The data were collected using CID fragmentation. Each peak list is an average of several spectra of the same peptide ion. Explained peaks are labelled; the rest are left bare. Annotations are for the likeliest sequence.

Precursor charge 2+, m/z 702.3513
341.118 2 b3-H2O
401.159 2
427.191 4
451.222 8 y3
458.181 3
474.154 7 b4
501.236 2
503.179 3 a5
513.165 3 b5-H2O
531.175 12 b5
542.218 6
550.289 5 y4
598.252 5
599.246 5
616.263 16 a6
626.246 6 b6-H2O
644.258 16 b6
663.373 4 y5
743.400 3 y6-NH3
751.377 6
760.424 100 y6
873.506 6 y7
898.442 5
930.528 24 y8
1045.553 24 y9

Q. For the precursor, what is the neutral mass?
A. 1402.688 Da, calculated as (m/z − 1.00728) × 2.

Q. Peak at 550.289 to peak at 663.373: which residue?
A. The two peaks differ by 113.084; this matches leucine or isoleucine (L/I), residue mass 113.084.

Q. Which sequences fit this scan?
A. DGWDGLPLVFER (firm)

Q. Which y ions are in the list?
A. y3, y4, y5, y6, y7, y8 and y9.

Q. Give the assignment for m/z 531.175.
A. The ion at m/z 531.175 is b5, corresponding to the first 5 residues (DGWDG), charge 1+.

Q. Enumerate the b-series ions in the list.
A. b4, b5 and b6.